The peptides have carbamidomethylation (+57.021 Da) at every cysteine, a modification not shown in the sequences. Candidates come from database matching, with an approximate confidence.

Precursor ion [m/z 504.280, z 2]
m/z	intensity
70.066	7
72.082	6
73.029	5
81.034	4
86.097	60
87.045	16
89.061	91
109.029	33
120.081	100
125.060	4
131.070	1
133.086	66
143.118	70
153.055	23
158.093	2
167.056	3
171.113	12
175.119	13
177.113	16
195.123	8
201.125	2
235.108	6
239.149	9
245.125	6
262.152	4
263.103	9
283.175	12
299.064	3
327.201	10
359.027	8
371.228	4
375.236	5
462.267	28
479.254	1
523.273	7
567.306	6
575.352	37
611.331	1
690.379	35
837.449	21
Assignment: GLFDLSISR
ID confidence: 99%
Calculated monoisotopic mass: 1006.5447 Da
Explained intensity: 54%
Cleavages seen: 7 of 8
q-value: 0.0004
Source protein: methionine--tRNA ligase (LMXM_21_0810, E9AV49)
Protein positions: 412-420
Taxon: Leishmania mexicana
Precursor neutral mass: 1006.545 Da
Order taken from the database: G1-L2
Explained peaks: imm. L/I (86.097), imm. F (120.081), a2 (143.118), y1-NH3 (158.093), b2 (171.113), y1 (175.119), internal LS (201.125), internal FD-CO (235.108), y2-NH3 (245.125), y2 (262.152), internal FD (263.103), y3 (375.236), y4 (462.267), y5 (575.352), y6 (690.379), y7 (837.449)

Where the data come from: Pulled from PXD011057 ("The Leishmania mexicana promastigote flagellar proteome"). The sample originates from Leishmania mexicana MHOM/GT/2001/U1103. Conditions of this sample: run type: fraction series; time: promastigote stage; material: deflagellated cell bodies; extract: detergent-soluble (1% octylglucoside supernatant); fraction: gel slice 3. Proteolysis was carried out with trypsin. Note that the instrument was Q Exactive.